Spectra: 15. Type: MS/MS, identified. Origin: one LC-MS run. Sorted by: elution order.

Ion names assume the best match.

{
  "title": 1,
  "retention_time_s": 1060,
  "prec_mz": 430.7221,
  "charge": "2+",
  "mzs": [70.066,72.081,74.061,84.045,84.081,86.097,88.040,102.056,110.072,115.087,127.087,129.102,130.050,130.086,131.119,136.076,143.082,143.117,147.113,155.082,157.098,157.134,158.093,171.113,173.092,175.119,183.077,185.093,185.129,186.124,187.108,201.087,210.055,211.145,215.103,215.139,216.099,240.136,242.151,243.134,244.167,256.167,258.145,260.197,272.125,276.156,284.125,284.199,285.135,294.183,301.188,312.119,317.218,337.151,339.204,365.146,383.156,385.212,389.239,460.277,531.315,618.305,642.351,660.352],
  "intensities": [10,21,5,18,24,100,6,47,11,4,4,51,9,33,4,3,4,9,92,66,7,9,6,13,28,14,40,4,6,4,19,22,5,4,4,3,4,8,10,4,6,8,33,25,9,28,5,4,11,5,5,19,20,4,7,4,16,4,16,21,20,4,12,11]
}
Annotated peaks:
y1 147.113
y2 276.156
y3 389.239
y4 460.277
y5 531.315
y6 660.352
b2 201.087
y1-H2O 129.102
y1-NH3 130.086
y2-H2O 258.145
y6-H2O 642.351
b2-H2O 183.077
b3-H2O 312.119
b4-H2O 383.156
a1 102.056
a2 173.092
internal AA-CO 115.087
internal AA 143.082
internal AI-CO 157.134
internal AI 185.129
internal IE-CO 215.139
internal IE 243.134
internal AAI 256.167
internal AEA 272.125
imm(E-H2O) 84.045
imm(K-NH3) 84.081
imm(L/I) 86.097
Peptide: EAEAAIEK, probability 98%

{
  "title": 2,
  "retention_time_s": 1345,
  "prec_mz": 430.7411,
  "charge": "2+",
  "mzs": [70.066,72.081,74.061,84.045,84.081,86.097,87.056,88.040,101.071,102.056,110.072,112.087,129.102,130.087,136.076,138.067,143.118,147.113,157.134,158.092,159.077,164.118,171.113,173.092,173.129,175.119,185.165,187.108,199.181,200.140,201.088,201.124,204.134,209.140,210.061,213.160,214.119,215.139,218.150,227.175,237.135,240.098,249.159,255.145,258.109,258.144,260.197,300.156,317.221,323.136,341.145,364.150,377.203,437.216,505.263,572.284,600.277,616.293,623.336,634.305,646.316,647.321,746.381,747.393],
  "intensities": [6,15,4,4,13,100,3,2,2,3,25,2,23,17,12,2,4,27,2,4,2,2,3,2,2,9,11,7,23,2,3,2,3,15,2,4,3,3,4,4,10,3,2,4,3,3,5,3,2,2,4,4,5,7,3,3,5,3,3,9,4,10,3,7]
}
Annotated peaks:
y1 147.113
y3 377.203
y4 505.263
y5 634.305
y6 747.393
b2 227.175
y1-H2O 129.102
y1-NH3 130.087
y2-H2O 258.144
y5-H2O 616.293
a2 199.181
internal EQ-H2O 240.098
internal EQ 258.109
imm(T) 74.061
imm(E-H2O) 84.045
imm(K-NH3) 84.081
imm(L/I) 86.097
imm(Q) 101.071
imm(E) 102.056
Peptide: LLEQTEK, probability 98%

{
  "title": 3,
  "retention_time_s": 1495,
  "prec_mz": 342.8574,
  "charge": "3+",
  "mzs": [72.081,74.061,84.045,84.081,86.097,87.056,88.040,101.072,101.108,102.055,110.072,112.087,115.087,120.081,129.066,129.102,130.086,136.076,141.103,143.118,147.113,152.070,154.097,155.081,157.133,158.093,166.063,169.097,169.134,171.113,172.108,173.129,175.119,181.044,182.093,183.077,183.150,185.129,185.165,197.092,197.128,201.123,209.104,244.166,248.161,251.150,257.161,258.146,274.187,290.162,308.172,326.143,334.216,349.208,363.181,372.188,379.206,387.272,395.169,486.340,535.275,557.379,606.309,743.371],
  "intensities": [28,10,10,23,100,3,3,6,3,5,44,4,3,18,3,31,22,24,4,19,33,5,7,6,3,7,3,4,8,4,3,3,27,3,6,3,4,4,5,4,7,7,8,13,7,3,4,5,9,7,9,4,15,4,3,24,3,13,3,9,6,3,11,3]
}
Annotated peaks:
y1 147.113
y1^2+ 74.061
y2 248.161
y3 349.208
y5 535.275
y6 606.309
y7 743.371
y7^2+ 372.188
b2 171.113
y1-H2O 129.102
y1-NH3 130.086
y7-H2O^2+ 363.181
a2 143.118
internal AG-CO 101.072
internal AG 129.066
internal HA 209.104
internal IH 251.150
internal GIH 308.172
internal GIHA 379.206
internal HAGE 395.169
imm(E-H2O) 84.045
imm(K-NH3) 84.081
imm(L/I) 86.097
imm(K) 101.108
imm(E) 102.055
imm(H) 110.072
Peptide: LGIHAGETTK, probability 99%

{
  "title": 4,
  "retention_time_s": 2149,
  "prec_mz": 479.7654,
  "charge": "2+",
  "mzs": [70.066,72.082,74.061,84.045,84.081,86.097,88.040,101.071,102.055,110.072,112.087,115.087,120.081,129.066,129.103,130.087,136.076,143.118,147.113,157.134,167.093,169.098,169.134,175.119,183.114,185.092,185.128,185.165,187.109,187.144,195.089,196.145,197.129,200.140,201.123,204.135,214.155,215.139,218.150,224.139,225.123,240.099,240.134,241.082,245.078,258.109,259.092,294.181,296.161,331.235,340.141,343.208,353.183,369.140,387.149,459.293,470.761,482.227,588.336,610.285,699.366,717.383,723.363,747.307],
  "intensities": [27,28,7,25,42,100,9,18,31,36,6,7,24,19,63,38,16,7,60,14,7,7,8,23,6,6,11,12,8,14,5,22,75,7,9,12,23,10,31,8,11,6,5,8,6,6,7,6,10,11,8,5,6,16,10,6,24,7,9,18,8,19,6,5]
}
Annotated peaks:
y1 147.113
y2 218.150
y3 331.235
y4 459.293
y5 588.336
y6 717.383
y1-H2O 129.103
y1-NH3 130.087
y2-H2O 200.140
y2-NH3 201.123
y6-H2O 699.366
b2-H2O 224.139
b2-NH3 225.123
b3-H2O 353.183
b4-H2O 482.227
b5-H2O 610.285
b6-H2O 723.363
a1 101.071
a2 214.155
precursor-H2O^2+ 470.761
internal EEQ-H2O 369.140
internal EEQ 387.149
imm(E-H2O) 84.045
imm(K-NH3) 84.081
imm(L/I) 86.097
imm(E) 102.055
Peptide: QIEEQLAK, probability 99%

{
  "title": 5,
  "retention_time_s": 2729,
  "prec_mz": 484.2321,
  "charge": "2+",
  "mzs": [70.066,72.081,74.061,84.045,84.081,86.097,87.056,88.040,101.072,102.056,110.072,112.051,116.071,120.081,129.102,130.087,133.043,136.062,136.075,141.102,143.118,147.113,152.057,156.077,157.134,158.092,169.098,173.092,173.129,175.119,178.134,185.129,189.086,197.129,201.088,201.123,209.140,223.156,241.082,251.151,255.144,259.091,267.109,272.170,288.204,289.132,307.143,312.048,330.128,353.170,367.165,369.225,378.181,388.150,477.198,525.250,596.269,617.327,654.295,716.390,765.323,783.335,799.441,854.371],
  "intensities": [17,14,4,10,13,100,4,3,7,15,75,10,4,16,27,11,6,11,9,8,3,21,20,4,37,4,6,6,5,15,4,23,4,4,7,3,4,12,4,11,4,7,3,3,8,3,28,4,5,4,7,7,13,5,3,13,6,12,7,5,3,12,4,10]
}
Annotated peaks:
y1 147.113
y2 307.143
y3 378.181
y4 525.250
y5 654.295
y6 783.335
y7 854.371
b2 185.129
y1-H2O 129.102
y1-NH3 130.087
y2-H2O 289.132
y6-H2O 765.323
a2 157.134
internal AEE 330.128
internal AEEF 477.198
imm(E-H2O) 84.045
imm(K-NH3) 84.081
imm(L/I) 86.097
imm(E) 102.056
imm(F) 120.081
imm(C(cam)) 133.043
Peptide: LAEEFAC(+57.02)K, probability 99%

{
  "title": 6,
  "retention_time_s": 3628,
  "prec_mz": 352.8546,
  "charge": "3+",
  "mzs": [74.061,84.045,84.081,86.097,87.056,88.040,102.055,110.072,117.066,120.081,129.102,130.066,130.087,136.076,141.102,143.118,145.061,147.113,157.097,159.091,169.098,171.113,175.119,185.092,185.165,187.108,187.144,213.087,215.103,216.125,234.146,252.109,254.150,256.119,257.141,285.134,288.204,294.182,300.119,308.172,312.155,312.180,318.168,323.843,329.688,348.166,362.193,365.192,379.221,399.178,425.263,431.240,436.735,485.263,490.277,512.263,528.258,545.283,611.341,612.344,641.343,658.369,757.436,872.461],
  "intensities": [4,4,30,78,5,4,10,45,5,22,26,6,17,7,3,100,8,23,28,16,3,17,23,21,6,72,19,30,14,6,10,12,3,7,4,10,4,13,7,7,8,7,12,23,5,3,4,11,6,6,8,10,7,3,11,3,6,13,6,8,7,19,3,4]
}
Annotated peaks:
y1 147.113
y1^2+ 74.061
y2 294.182
y3 431.240
y3^2+ 216.125
y4 545.283
y5 658.369
y5^2+ 329.688
y6 757.436
y6^2+ 379.221
y7 872.461
y7^2+ 436.735
y8^2+ 485.263
y8^3+ 323.843
b2 185.092
b3 300.119
y1-H2O 129.102
y1-NH3 130.087
y4-NH3 528.258
y5-NH3 641.343
a2 157.097
internal PDV 312.155
internal LNH 365.192
internal NHF 399.178
internal LNHF 512.263
imm(K-NH3) 84.081
imm(L/I) 86.097
imm(N) 87.056
imm(D) 88.040
imm(H) 110.072
imm(F) 120.081
Peptide: SPDVLNHFK, probability 99%

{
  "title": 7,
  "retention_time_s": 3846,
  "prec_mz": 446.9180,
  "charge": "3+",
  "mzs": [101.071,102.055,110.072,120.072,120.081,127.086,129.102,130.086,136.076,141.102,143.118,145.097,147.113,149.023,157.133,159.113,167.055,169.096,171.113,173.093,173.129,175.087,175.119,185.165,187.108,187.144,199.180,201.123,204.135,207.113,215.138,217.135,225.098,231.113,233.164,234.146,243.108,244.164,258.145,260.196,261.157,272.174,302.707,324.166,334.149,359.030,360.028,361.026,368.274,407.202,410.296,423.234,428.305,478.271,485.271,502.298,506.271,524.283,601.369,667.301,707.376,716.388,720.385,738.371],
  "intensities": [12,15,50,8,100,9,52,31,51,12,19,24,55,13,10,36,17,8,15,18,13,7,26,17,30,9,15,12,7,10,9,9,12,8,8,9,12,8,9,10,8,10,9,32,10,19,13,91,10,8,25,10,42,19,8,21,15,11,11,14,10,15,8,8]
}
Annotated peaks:
y1 147.113
y2 260.196
y4 502.298
y5 601.369
y6 716.388
b2 187.108
b3 324.166
b4 423.234
b5 524.283
b7 738.371
y1-H2O 129.102
y1-NH3 130.086
y4-NH3 485.271
b2-H2O 169.096
b5-H2O 506.271
a2 159.113
imm(Q) 101.071
imm(H) 110.072
Peptide: VSHVTVDVNQLK, probability 99%

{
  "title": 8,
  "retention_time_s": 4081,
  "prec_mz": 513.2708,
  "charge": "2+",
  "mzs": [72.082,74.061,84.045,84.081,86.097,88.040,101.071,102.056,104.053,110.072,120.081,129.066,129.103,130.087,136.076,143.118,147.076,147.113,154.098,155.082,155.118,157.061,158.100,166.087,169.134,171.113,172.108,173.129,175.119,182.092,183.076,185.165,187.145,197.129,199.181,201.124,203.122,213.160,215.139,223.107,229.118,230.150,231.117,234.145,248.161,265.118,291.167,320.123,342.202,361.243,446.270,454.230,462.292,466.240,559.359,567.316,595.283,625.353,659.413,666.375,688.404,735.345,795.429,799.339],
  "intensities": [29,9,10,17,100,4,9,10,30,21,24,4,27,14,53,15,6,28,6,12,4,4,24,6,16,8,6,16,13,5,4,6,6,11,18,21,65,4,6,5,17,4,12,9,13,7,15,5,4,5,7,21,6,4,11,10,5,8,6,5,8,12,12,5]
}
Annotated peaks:
y1 147.113
y2 234.145
y3 291.167
y4 454.230
y5 567.316
y7 795.429
b2 231.117
y1-H2O 129.103
y1-NH3 130.087
a2 203.122
internal VI-CO 185.165
internal VE-CO 201.124
internal VI 213.160
internal VE 229.118
internal EVI 342.202
imm(V) 72.082
imm(E-H2O) 84.045
imm(K-NH3) 84.081
imm(L/I) 86.097
imm(E) 102.056
imm(M) 104.053
imm(Y) 136.076
Peptide: MVEVIYGSK, probability 99%

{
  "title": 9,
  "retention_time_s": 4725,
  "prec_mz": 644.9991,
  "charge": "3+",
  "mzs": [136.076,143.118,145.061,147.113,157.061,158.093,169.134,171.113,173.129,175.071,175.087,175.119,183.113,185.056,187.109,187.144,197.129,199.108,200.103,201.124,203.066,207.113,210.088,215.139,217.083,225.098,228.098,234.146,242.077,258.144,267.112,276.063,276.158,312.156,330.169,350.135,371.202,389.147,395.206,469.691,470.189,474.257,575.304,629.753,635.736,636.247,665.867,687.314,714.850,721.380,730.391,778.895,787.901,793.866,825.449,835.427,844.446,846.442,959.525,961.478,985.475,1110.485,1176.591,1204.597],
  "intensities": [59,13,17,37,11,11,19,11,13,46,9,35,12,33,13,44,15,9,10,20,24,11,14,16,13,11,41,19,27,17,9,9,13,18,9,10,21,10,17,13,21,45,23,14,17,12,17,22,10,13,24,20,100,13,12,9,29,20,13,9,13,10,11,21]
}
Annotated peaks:
y1 147.113
y2 234.146
y3 371.202
y8 959.525
y11^2+ 665.867
y12^2+ 730.391
y13^2+ 787.901
y14^2+ 844.446
b2 145.061
y12-H2O^2+ 721.380
y13-H2O^2+ 778.895
y14-H2O^2+ 835.427
b3-H2O 228.098
internal TID-H2O 312.156
internal TID 330.169
Peptide: GSTIDESQRFTINLHSK, probability 99%

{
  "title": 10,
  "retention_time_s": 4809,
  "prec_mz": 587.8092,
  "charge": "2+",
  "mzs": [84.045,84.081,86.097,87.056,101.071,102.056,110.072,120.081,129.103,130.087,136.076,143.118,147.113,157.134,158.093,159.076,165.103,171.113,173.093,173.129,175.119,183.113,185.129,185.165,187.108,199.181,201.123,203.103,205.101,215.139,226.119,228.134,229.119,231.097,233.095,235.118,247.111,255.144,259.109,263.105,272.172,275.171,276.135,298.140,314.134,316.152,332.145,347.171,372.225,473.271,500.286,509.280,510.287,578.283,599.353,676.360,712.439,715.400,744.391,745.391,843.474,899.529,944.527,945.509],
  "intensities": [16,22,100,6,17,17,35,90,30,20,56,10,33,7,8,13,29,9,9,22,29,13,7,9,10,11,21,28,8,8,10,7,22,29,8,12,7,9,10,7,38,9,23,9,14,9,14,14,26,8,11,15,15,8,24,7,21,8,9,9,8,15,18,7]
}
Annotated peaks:
y1 175.119
y2 272.172
y4 500.286
y5 599.353
y6 712.439
y7 843.474
y8 944.527
b2 231.097
b3 332.145
y1-NH3 158.093
y2-NH3 255.144
b3-H2O 314.134
a2 203.103
imm(E-H2O) 84.045
imm(L/I) 86.097
imm(E) 102.056
Peptide: TETMIVVEPR, probability 99%

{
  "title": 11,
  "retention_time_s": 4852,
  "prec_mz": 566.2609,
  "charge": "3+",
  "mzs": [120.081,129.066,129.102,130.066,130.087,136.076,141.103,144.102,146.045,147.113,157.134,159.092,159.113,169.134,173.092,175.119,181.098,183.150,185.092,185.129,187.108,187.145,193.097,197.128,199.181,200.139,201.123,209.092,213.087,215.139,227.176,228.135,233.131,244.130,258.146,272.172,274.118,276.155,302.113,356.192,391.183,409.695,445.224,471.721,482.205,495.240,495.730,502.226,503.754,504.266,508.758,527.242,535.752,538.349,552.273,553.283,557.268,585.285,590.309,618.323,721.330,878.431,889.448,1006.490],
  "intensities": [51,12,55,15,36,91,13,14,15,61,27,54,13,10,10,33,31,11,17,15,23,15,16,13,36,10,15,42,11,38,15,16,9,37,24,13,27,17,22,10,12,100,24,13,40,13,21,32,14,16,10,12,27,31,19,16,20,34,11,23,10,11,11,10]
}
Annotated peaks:
y1 147.113
y7^2+ 471.721
y8^2+ 535.752
y9^2+ 585.285
y1-H2O 129.102
y1-NH3 130.087
y7-CH4SO 878.431
y8-CH4SO 1006.490
y8-CH4SO^2+ 503.754
y8-NH3^2+ 527.242
y9-CH4SO^2+ 553.283
b2-H2O 209.092
internal SERE 502.226
imm(F) 120.081
imm(W) 159.092
Peptide: EPDWVQSEREM(+15.99)FK, probability 90%

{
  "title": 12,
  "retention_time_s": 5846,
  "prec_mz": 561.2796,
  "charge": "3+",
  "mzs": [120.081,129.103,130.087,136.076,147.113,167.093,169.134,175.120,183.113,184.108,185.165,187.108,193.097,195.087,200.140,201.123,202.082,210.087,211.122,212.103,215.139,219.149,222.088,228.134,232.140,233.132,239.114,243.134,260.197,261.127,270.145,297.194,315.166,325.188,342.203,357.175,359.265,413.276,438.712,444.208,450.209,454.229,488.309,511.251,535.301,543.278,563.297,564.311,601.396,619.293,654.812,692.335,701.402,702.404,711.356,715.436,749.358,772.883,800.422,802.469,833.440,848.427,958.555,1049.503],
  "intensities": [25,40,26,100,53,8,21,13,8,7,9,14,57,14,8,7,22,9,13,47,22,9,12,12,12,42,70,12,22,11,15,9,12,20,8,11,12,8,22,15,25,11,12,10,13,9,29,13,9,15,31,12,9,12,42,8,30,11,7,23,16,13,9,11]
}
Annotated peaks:
y1 175.120
y2 232.140
y7^2+ 438.712
y10^2+ 619.293
y11^2+ 654.812
y12^2+ 711.356
b2 261.127
a2 233.132
imm(F) 120.081
Peptide: M(+15.99)ILAFVDEETREGR, probability 90%

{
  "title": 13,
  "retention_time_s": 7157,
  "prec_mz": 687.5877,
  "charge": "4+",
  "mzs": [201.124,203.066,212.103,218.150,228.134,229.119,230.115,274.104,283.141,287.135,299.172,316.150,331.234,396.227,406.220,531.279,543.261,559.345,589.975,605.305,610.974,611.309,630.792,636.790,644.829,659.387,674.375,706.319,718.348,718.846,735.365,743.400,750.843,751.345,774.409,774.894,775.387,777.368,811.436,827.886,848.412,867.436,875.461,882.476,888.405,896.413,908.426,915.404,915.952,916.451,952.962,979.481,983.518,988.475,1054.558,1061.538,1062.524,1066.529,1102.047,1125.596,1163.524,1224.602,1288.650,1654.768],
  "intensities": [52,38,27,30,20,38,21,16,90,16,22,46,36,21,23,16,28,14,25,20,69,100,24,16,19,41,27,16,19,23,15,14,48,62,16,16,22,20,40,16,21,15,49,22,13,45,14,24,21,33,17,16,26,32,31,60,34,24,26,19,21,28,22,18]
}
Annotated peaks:
y5 659.387
y6 774.409
y7 875.461
y8 1061.538
y8^2+ 531.279
y9 1224.602
y13 1654.768
y13^2+ 827.886
y14^2+ 896.413
y15^2+ 952.962
y16^2+ 988.475
y18^2+ 1066.529
y19^2+ 1102.047
b2 203.066
b3 316.150
y16-H2O^2+ 979.481
precursor^3+ 916.451
internal ASA-H2O 212.103
internal AGV 228.134
internal ASA 230.115
internal SAAG 287.135
internal AAGV 299.172
Peptide: SDIASAAGVALHGQNMYWTDNRLEK, probability 99%
Further peaks fit a co-eluting peptide: LDPGQIM(+15.99)YAATAHDLDLAK (3+, m/z 687.01): y2 218.150, b2 229.119, y3 331.234, y5 559.345, y6 674.375, y7 811.436, y9 983.518, y10 1054.558, y11 1125.596, y12 1288.650

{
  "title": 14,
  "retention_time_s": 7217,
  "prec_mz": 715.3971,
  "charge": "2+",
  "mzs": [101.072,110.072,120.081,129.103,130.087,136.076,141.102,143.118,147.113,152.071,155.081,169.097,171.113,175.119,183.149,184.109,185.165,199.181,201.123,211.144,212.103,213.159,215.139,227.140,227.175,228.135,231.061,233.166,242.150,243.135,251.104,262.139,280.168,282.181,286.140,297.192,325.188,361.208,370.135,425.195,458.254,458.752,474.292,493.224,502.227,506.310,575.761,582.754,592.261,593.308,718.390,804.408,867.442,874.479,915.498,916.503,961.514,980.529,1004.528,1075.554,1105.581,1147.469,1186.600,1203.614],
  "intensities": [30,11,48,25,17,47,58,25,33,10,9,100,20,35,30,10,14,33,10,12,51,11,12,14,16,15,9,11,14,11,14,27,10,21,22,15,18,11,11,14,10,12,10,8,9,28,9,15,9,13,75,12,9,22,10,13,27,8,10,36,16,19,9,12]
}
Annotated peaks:
y1 175.119
y4 506.310
y6 718.390
y8 874.479
y9 961.514
y10 1075.554
y11 1203.614
b2 227.175
y11-H2O^2+ 593.308
a2 199.181
imm(Q) 101.072
imm(F) 120.081
Peptide: ILQNSGVPDALFR, probability 99%

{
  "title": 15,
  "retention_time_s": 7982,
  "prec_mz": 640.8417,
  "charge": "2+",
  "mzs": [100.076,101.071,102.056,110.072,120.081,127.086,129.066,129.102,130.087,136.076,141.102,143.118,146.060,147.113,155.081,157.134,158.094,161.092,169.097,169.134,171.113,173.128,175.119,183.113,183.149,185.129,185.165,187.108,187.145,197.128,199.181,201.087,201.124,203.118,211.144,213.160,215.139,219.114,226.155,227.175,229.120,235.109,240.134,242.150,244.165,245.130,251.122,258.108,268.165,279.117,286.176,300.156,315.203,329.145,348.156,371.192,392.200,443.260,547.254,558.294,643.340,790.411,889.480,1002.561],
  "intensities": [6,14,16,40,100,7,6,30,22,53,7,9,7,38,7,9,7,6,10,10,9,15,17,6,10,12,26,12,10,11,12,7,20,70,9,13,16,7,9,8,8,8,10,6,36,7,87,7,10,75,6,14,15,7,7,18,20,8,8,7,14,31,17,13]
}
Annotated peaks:
y1 147.113
y2 244.165
y3 315.203
y4 443.260
y6 643.340
y7 790.411
y8 889.480
y9 1002.561
b2 279.117
b3 392.200
y1-H2O 129.102
y1-NH3 130.087
y2-H2O 226.155
y10-H2O^2+ 558.294
a2 251.122
internal AP-CO 141.102
internal AP 169.097
internal LV-CO 185.165
internal AE 201.087
internal LV 213.160
internal FA 219.114
internal ML 245.130
internal EQ 258.108
internal AEQ 329.145
internal FAE 348.156
imm(Q) 101.071
imm(E) 102.056
imm(F) 120.081
Peptide: FMLVFAEQAPK, probability 99%

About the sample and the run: The study's record names Caenorhabditis elegans and Homo sapiens. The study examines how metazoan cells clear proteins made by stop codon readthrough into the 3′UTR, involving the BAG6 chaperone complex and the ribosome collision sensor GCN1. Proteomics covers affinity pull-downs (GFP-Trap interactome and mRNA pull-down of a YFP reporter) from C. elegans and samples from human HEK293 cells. enzyme=trypsin. Instrument: Q Exactive HF; fragmentation: HCD.